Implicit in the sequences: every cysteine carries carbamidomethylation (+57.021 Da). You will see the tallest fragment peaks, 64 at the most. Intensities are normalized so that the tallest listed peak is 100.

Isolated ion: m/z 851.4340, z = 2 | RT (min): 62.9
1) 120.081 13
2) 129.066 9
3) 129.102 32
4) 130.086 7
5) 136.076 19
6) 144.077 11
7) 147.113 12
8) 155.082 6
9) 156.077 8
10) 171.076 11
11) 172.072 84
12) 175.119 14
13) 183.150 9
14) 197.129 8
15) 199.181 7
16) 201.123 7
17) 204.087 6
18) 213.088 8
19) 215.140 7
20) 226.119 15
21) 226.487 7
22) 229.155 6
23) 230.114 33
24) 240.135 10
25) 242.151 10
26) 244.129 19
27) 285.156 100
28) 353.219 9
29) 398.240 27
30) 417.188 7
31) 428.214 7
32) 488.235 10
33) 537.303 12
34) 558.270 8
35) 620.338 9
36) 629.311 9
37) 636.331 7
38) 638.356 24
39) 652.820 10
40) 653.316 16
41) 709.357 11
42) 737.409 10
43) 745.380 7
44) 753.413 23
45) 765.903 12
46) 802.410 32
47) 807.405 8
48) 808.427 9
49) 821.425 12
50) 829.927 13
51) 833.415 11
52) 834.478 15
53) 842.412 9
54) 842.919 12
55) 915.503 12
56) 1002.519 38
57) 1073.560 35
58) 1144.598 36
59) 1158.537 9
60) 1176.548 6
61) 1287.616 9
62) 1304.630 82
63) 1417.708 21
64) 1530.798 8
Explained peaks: 147.11: y(1)+ +K; 488.24: y(4)+ +PED; 745.38: y(6)+ +TR; 802.41: y(7)+ +G; 915.50: y(8)+ +I; 1002.52: y(9)+ +S; 1073.56: y(10)+ +A; 1144.60: y(11)+ +A; 1304.63: y(12)+ +C; 652.82: y(12)++; 1417.71: y(13)+ +I; 709.36: y(13)++; 1530.80: y(14)+ +L; 765.90: y(14)++; 172.07: b(1)+ +[+43.0058]-Q; 285.16: b(2)+ +L; 398.24: b(3)+ +I; 558.27: b(4)+ +C; 629.31: b(5)+ +A; 129.10: y(1)-H2O+; 130.09: y(1)-NH3+; 244.13: y(2)-H2O+; 1287.62: y(12)-NH3+; 144.08: a(1)+; 842.92: precursor-NH3++; 201.12: internal SI; 230.11: internal AAS; 653.32: y(12)++ M+1
Leading candidate: [+43.0058]-QLICAASIGTRPEDK (good)
Formula: C70H120N22O25S; Intensity explained: 65%; Backbone bonds with an ion: 11 of 14; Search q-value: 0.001

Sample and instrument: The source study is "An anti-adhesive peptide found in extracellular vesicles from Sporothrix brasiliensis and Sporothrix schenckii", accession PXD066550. The sample under study is from Sporothrix sp. Extracellular vesicles were isolated from two sporotrichosis agents, Sporothrix brasiliensis and Sporothrix schenckii, grown on solid medium, and their protein cargo was characterised by label-free proteomics to find shared and species-specific components. Three biological replicates per species were run, mostly in technical duplicate. The proteins had been digested by trypsin. Measured on Orbitrap Exploris 480 (HCD).